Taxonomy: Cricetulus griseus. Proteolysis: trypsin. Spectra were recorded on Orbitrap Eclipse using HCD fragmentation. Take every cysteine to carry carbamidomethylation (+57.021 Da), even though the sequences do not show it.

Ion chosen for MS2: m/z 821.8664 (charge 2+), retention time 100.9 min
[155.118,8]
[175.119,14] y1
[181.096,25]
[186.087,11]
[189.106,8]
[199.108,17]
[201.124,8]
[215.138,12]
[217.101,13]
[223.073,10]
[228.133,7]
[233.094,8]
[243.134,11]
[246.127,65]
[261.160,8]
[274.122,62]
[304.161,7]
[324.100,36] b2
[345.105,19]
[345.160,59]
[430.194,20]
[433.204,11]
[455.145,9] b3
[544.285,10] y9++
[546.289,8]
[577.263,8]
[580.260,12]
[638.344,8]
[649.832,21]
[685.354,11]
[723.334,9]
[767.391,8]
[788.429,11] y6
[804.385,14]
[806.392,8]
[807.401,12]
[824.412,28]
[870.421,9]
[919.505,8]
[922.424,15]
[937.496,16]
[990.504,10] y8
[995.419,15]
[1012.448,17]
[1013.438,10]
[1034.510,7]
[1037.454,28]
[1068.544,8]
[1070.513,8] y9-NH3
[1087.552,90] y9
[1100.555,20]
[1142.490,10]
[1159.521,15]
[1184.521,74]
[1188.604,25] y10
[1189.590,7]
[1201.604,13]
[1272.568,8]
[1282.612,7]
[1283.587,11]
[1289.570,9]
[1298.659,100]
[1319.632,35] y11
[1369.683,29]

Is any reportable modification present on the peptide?
No, none to report.

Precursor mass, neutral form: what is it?
1641.718 Da, i.e. (m/z − 1.00728) × 2.

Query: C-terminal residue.
The residue is arginine (R).

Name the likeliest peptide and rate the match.
1. YCMTPSDWTNLVR [99%]
Looks chimeric with: GDDGIFDDNFIEER/2 at m/z 821.35, with 304.161 is y2; 345.105 is b4; 433.204 is y3; 546.289 is y4; 807.401 is y6; 922.424 is y7; 1037.454 is y8; 1184.521 is y9